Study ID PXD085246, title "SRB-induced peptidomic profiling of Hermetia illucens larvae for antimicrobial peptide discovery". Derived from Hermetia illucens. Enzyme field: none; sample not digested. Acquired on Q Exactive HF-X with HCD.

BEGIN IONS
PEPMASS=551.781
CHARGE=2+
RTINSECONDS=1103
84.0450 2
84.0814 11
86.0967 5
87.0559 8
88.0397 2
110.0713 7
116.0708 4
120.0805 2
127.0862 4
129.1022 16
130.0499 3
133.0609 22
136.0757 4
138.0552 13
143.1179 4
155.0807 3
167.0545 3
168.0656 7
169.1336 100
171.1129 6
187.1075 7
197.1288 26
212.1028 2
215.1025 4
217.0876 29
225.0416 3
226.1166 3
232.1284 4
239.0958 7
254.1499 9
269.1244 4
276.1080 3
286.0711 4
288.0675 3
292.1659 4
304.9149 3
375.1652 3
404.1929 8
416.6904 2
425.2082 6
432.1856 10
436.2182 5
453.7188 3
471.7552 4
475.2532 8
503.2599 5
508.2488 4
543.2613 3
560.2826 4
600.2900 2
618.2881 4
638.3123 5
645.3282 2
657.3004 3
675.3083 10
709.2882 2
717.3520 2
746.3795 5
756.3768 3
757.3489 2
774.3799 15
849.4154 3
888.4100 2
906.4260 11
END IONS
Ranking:
1. PVGPNYKDVN (99%)
Modifications: none; Calculated mass: 1101.5455 Da; Matched intensity: 59%; From protein: alpha-glucosidase (HERILL_LOCUS11936, A0A7R8UZK0); Taxon: Hermetia illucens; Stretches of unproven order: P4-N5, K7-D8
Ions assigned: 84.0814 -> imm. K-NH3, 87.0559 -> imm. N, 88.0397 -> imm. D, 127.0862 -> int. GP-CO, 133.0609 -> y1, 136.0757 -> imm. Y, 155.0807 -> int. GP, 169.1336 -> a2, 197.1288 -> b2, 212.1028 -> int. PN, 215.1025 -> y2-NH3, 232.1284 -> y2, 254.1499 -> b3, 269.1244 -> int. GPN, 292.1659 -> int. YK, 375.1652 -> int. PNY, 416.6904 -> y7-NH3^2, 425.2082 -> y7^2, 432.1856 -> int. GPNY, 436.2182 -> b8^2, 453.7188 -> y8^2, 475.2532 -> y4, 503.2599 -> y9^2, 543.2613 -> precursor-NH3^2, 618.2881 -> int. PNYKD, 638.3123 -> y5, 717.3520 -> int. PNYKDV, 849.4154 -> y7, 888.4100 -> y8-H2O, 906.4260 -> y8